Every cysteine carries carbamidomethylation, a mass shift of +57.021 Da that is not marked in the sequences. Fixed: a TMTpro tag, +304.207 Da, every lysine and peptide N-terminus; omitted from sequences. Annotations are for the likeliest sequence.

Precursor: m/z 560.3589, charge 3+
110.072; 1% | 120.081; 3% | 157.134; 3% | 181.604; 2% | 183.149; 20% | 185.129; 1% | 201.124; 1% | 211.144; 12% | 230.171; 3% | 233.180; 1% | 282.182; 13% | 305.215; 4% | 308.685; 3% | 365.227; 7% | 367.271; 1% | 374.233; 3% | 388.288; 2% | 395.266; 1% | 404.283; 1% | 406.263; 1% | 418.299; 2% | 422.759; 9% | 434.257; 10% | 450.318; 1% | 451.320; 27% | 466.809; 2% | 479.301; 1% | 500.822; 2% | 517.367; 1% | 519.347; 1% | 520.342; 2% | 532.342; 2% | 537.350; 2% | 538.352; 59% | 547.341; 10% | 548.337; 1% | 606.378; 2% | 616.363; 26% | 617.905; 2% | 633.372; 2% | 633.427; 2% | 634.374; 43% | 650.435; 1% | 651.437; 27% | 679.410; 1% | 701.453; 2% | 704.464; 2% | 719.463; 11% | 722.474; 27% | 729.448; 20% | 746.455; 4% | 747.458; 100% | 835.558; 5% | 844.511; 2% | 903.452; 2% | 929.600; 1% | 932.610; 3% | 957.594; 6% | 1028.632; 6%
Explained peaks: y1 +K 451.320, y2 +S 538.352, y3 +L 651.437, y4 +A 722.474, y5 +I 835.558, y6 +P 932.610, y6++ 466.809, b1 +E 434.257, b2 +I 547.341, b3 +S 634.374, b4 +L 747.458, b5 +P 844.511, b6 +I 957.594, b7 +A 1028.632, y2-H2O 520.342, y3-H2O 633.427, y4-H2O 704.464, b3-H2O 616.363, b4-H2O 729.448, a1 406.263, a2 519.347, a3 606.378, a4 719.463, a6 929.600, internal-IA-CO 157.134, internal-LP-CO 183.149, internal-IA 185.129, internal-IS 201.124, internal-LP 211.144, internal-PIA 282.182, internal-LPIA 395.266, cleaved tag 305.215
Interpretation: EISLPIALSK (99%)
Theoretical neutral mass: 1678.0526 Da; Matched intensity: 88%; Bonds covered: 9 of 9; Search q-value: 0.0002; From protein: Leukotriene A-4 hydrolase (Lta4h, P24527); Taxon: Mus musculus; Observed mass: 1678.055 Da; Cleavage: one end was not made by the enzyme; Stretches of unproven order: none

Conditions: The sample was obtained from Mus musculus. Experimental condition: multiplex: pooled TMTpro-16plex channels of mixed experimental conditions. Digested with trypsin. Spectra from Orbitrap Eclipse, fragmentation method HCD.